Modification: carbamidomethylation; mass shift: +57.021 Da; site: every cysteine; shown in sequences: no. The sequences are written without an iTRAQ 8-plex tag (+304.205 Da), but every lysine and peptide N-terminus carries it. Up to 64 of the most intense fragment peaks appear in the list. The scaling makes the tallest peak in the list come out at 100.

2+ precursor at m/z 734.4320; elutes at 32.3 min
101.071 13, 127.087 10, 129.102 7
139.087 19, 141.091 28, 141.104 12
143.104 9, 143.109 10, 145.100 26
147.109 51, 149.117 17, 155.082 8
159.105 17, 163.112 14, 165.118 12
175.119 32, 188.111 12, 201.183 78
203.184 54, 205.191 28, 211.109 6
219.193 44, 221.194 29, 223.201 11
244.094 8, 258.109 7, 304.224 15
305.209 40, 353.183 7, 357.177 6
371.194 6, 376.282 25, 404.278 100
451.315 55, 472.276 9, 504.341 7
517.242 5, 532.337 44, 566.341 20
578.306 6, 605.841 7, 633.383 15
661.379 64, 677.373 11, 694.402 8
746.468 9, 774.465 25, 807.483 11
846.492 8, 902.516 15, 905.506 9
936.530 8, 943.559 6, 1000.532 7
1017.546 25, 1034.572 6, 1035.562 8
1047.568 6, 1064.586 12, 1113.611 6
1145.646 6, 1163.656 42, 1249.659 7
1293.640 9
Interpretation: VQELQDK - 0.99
Formula: C50[13C]14H110N16[15N]2O20; Error: -4.1 ppm; Matched intensity: 43%; Bond coverage: 6 of 6; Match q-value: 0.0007; Neutral mass: 1466.849 Da; Order not shown by the fragments: none
Fragment matches:
ion	m/z
b1	404.278
b3	661.379
y1	451.315
b2	532.337
cleaved tag	305.209
b6	1017.546
b4	774.465
a1	376.282
y2	566.341
a3	633.383
b5	902.516
imm(Q)	101.071
y6	1064.586
y4	807.483
y3-NH3	677.373
a4	746.468
y3	694.402
y5	936.530
a2	504.341
b6-NH3	1000.532
y6-NH3	1047.568
internal LQD	357.177

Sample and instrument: Organism: Capra hircus. Sample conditions: strain: Anhui white goat; material: ovary; itraq mix: prepubertal and pubertal ovaries. The digest was prepared with trypsin. Instrument = Q Exactive HF.